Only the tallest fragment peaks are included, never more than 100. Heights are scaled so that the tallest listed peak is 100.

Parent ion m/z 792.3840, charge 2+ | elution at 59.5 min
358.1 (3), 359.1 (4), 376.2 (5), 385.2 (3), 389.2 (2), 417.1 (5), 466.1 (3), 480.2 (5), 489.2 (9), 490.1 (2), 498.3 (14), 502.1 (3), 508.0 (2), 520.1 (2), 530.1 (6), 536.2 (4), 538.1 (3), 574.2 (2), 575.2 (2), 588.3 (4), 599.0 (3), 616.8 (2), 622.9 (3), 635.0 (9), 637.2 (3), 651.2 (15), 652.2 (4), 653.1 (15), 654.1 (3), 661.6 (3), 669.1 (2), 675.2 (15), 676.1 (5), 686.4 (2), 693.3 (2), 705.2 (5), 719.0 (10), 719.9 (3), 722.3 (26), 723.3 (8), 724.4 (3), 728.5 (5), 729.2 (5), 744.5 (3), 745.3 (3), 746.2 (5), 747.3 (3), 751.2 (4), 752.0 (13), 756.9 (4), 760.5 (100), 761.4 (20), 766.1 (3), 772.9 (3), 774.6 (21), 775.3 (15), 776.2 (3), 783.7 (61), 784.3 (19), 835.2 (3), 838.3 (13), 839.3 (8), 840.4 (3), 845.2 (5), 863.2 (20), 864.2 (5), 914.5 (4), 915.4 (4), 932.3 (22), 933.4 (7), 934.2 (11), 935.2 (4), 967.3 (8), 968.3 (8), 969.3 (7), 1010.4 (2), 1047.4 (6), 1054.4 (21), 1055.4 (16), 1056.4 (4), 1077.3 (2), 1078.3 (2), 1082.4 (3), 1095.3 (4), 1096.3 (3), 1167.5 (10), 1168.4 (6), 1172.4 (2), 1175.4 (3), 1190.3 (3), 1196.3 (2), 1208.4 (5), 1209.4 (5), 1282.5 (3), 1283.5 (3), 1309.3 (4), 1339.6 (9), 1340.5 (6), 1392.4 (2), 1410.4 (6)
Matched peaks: 783.7 = precursor-H2O++; 1054.4 = y9; 1055.4 = y9 isotope; 675.2 = y6; 838.3 = y7; 1167.5 = y10; 719.0 = y13++; 489.2 = y4; 1339.6 = y12; 968.3 = a9; 967.3 = y8; 839.3 = y7 isotope; 530.1 = b5; 1168.4 = y10 isotope; 1340.5 = y12 isotope; 676.1 = y6 isotope; 417.1 = b4; 376.2 = y3; 1208.4 = b11; 746.2 = b7; 359.1 = y3-NH3; 588.3 = y5; 1095.3 = b10; 358.1 = y3-H2O; 599.0 = b6-H2O; 502.1 = a5; 1282.5 = y11; 1283.5 = y11 isotope; 1190.3 = b11-H2O; 1077.3 = b10-H2O; 490.1 = y4 isotope
Top candidate: M[Oxidation]PGDLSEYSVIQTK
Estimated confidence: 99%
Next best: nothing close
Chemical formula: C68H110N16O25S | Calculated monoisotopic mass: 1582.7549 Da | Share of listed intensity explained: 34% | Backbone bonds with an ion: 11 of 13 | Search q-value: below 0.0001 | Source protein: UTP--glucose-1-phosphate uridylyltransferase (galF, P0AAB7) | Protein positions: 167-180 | Protein's organism: Escherichia coli

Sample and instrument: Species sampled: Escherichia coli. The study asks how formylation or acetylation of initiator methionines affects their oxidation and their enzymatic reduction by methionine sulfoxide reductases. These two runs appear to be in vitro assays of a formylated MobB N-terminal substrate reduced by MsrA or by MsrB. Experimental condition: method: C18 nanoLC, Orbitrap Fusion Lumos, positive mode, DDA CID. Digestion protease: trypsin. Frag. method: CID. The fragment scans are low resolution (about ±0.5 m/z).